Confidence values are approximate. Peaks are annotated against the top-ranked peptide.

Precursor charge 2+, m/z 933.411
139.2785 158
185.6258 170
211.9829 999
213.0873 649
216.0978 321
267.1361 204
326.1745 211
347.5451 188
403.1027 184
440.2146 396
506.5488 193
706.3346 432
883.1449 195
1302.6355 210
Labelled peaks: 706.3346 -> y6
Sequence: M[Oxidation]YIWSHYYTSDVER
Chance of being right: 0.60
Precursor neutral mass: 1864.807 Da

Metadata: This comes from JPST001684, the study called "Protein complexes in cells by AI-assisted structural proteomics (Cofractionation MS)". Sampled organism(s): Bacillus subtilis subsp. subtilis str. 168. Recorded for this sample: strain: 168. Digested with trypsin. Spectra from Q Exactive.